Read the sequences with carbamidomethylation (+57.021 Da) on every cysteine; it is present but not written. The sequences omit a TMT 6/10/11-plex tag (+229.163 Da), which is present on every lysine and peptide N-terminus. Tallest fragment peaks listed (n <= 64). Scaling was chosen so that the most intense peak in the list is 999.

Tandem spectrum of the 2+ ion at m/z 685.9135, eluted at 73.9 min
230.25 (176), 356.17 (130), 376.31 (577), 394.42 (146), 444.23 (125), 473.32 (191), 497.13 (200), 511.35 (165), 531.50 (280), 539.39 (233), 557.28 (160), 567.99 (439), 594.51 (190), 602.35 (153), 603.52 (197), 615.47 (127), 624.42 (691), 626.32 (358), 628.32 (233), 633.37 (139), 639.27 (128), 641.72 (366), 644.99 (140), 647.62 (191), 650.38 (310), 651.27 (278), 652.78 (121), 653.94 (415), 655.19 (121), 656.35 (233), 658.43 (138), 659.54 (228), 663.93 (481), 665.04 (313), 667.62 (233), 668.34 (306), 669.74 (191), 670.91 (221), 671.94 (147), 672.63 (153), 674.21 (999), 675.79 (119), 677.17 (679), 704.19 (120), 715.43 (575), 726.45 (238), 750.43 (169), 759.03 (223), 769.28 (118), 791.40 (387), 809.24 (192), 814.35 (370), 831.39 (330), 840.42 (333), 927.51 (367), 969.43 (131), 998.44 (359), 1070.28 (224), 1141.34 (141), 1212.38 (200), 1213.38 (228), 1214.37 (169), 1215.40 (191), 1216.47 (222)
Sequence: ATQ[Deamidated]ALVLAPTR (almost certain)
Mods: deamidation on Q3; Formula: C58[13C]4H108N15[15N]O18; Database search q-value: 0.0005; Protein: Eukaryotic initiation factor 4A-I (EIF4A1, P60842); Protein positions: 100-110; Observed mass: 1369.812 Da
Peak assignments:
444.23,y4
557.28,y5
656.35,y6
769.28,y7
840.42,y8
969.43,y9
602.35,b4
715.43,b5
814.35,b6
927.51,b7
998.44,b8
356.17,y3-NH3
639.27,y6-NH3
677.17,prec-H2O++

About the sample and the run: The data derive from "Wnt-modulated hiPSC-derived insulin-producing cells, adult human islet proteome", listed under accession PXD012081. The biological source of the sample is Homo sapiens. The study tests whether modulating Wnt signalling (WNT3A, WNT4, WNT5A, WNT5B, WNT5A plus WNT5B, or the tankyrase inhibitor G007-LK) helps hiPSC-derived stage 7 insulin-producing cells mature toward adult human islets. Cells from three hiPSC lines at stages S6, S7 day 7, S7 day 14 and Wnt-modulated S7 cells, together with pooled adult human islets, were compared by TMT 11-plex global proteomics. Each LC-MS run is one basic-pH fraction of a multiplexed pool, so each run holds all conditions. The sample: run type: fraction series; material: hiPSC-derived pancreatic endocrine cells and adult pancreatic islets (mixed in TMT pool); extract: basic pH reversed-phase peptide fraction. Peptides were generated by digestion with trypsin. The mass spectrometer used was Orbitrap Fusion, with CID as the fragmentation method. MS2 resolution: low (0.5 m/z tolerance).